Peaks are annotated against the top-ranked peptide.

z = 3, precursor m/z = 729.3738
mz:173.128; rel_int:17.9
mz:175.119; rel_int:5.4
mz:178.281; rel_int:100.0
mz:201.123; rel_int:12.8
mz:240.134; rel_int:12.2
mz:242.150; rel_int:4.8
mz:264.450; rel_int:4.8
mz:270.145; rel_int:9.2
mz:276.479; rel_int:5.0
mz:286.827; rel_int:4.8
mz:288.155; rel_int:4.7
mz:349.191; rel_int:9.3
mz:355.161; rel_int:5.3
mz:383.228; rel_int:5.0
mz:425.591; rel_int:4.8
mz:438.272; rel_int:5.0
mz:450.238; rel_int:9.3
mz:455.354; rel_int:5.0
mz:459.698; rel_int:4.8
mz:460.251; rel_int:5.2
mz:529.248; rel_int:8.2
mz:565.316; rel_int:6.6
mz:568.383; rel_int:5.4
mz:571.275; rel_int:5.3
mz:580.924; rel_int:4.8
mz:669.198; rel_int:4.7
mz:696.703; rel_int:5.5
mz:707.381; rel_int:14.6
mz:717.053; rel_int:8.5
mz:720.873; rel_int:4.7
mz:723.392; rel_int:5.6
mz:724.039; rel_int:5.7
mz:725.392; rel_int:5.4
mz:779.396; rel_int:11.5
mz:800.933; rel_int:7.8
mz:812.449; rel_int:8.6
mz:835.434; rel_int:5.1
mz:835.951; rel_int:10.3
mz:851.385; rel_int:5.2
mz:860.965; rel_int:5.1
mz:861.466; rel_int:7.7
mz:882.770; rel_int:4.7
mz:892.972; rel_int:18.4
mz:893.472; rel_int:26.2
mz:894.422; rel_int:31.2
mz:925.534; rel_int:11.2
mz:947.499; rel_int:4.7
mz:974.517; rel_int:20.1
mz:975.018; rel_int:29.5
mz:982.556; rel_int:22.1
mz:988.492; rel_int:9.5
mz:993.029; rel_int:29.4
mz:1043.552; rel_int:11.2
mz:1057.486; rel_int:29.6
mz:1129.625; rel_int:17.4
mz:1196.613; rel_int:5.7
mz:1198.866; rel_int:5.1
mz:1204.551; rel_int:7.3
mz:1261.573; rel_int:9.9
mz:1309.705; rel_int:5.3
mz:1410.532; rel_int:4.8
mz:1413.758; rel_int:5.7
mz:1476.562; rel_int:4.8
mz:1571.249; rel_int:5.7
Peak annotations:
m/z 349.191: y3
m/z 450.238: y4
m/z 779.396: y7
m/z 894.422: y8
m/z 1057.486: y9
m/z 529.248: y9++
m/z 1204.551: y10
m/z 1261.573: y11
m/z 568.383: b5
m/z 812.449: b7
m/z 925.534: b8
m/z 982.556: b9
m/z 1129.625: b10
m/z 565.316: b10++
Interpretation: KLNLVDELGFYDDTITAMK (99%)
PTMs: none | Bonds covered: 9 of 18 | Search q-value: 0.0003 | Protein: Putative signal peptide peptidase SppA (sppA, O34525) | Location: 258-276 | Organism: Bacillus subtilis

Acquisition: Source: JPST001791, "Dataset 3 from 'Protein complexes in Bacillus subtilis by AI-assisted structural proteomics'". Source organism: Bacillus subtilis subsp. subtilis str. 168. Sample details: strain: 168; material: cells, soluble proteome; treatment: in-cell crosslinking with DSSO; extract: crosslinked peptides enriched by cation exchange and size exclusion chromatography. Digestion of the proteins employed trypsin. Spectra from Orbitrap Fusion Lumos.